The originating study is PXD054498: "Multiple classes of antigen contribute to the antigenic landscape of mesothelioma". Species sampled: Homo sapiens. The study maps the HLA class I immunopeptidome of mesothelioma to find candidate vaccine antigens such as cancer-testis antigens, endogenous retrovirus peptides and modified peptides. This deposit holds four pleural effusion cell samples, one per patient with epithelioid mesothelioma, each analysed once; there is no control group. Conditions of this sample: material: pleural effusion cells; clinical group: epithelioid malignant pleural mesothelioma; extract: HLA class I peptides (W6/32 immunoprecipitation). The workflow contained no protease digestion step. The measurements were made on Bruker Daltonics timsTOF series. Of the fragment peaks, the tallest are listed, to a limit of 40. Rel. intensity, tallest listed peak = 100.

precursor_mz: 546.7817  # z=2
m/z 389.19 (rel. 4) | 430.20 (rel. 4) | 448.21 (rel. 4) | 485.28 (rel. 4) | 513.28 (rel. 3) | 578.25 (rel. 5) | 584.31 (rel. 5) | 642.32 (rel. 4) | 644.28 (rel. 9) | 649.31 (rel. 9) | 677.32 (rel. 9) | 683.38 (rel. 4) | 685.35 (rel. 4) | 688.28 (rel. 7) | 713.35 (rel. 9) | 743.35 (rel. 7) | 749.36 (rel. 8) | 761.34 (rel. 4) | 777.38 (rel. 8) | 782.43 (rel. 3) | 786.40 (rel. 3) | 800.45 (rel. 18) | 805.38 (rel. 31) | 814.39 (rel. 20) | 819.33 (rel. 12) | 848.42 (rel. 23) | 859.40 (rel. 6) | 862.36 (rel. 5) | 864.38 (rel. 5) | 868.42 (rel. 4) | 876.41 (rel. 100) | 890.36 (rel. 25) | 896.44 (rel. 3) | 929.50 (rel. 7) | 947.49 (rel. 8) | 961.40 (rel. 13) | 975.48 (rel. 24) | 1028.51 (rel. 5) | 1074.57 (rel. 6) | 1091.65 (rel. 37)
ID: YEERVQAVV (firm, 99%)
Precursor error: -11.2 ppm
Bond coverage: 7 of 8
Neutral mass: 1091.549 Da
Residues whose order the peaks leave open: E3-R4
Matched peaks:
m/z 389.19 (rel. 4) = ? | 430.20 (rel. 4) = ? | 448.21 (rel. 4) = ? | 485.28 (rel. 4) = ? | 513.28 (rel. 3) = internal ERVQ | 578.25 (rel. 5) = b4+ | 584.31 (rel. 5) = ? | 642.32 (rel. 4) = ? | 644.28 (rel. 9) = ? | 649.31 (rel. 9) = ? | 677.32 (rel. 9) = b5+ | 683.38 (rel. 4) = ? | 685.35 (rel. 4) = ? | 688.28 (rel. 7) = ? | 713.35 (rel. 9) = ? | 743.35 (rel. 7) = ? | 749.36 (rel. 8) = ? | 761.34 (rel. 4) = ? | 777.38 (rel. 8) = a6+ | 782.43 (rel. 3) = ? | 786.40 (rel. 3) = ? | 800.45 (rel. 18) = y7+ | 805.38 (rel. 31) = b6+ | 814.39 (rel. 20) = ? | 819.33 (rel. 12) = ? | 848.42 (rel. 23) = a7+ | 859.40 (rel. 6) = b7-NH3+ | 862.36 (rel. 5) = ? | 864.38 (rel. 5) = ? | 868.42 (rel. 4) = ? | 876.41 (rel. 100) = b7+ | 890.36 (rel. 25) = ? | 896.44 (rel. 3) = ? | 929.50 (rel. 7) = y8+ | 947.49 (rel. 8) = a8+ | 961.40 (rel. 13) = ? | 975.48 (rel. 24) = b8+ | 1028.51 (rel. 5) = ? | 1074.57 (rel. 6) = ? | 1091.65 (rel. 37) = ?
Probably mixed in: SEAREDMAAL, 2+, precursor 546.75. Ions: b6+ 688.28, b7+ 819.33, b8+ 890.36, b9+ 961.40